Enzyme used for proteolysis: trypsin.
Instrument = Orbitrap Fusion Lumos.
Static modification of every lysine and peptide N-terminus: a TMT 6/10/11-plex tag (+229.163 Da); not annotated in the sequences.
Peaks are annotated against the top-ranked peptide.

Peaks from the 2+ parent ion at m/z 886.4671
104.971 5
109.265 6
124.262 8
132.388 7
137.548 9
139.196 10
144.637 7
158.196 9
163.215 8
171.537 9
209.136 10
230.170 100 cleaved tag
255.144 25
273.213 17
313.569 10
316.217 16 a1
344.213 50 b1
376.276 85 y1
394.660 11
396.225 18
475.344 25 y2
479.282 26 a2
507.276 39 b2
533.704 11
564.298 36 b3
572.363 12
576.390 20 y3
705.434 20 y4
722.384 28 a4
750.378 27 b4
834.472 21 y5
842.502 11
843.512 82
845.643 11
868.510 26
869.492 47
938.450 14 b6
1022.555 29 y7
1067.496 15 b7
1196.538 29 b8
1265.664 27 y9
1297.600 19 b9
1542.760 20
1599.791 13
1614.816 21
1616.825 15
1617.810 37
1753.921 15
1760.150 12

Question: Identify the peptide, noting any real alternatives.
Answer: NYGWSTEETVK
Probability: 99%

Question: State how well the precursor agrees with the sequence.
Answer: m/z (calc) = 886.4670; error = +0.1 ppm.

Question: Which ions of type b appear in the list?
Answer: b1, b2, b3, b4, b6, b7, b8 and b9.

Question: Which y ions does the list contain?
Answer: y1, y2, y3, y4, y5, y7 and y9.